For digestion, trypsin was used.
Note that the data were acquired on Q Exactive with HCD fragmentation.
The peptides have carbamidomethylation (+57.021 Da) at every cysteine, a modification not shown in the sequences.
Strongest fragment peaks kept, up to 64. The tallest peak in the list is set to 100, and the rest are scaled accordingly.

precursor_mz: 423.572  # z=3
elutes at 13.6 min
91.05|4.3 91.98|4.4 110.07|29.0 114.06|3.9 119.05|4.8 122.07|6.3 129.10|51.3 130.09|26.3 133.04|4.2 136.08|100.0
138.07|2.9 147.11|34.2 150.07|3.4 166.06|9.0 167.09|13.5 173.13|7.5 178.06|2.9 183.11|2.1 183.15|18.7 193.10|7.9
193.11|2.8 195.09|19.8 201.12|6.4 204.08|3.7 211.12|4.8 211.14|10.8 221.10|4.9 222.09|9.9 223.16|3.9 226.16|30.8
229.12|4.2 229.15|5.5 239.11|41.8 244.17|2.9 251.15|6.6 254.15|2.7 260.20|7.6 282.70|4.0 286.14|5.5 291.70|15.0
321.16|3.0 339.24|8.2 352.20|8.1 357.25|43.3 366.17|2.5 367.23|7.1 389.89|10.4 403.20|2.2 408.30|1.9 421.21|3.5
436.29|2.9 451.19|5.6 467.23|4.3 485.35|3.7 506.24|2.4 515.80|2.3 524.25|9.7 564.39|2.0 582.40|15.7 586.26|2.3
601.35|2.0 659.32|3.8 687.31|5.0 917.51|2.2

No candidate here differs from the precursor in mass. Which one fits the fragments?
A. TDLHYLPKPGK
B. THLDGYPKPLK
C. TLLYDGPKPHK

B

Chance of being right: 99%
Peak assignments:
110.07: Imm-H
129.10: y1-H2O
130.09: y1-NH3
136.08: Imm-Y
147.11: y1
183.15: int PL-CO
201.12: int LD-CO
211.12: a2
211.14: int PL
221.10: b2-H2O
223.16: int HL-CO
226.16: int PK
229.12: int LD
239.11: b2
251.15: int HL
260.20: y2
286.14: int LDG
291.70: y5++
339.24: y3-H2O
352.20: b3
357.25: y3
389.89: y10+++
436.29: int PKPL
467.23: b4
485.35: y4
506.24: b5-H2O
515.80: y9++
524.25: b5
582.40: y5
659.32: a6
687.31: b6
917.51: y8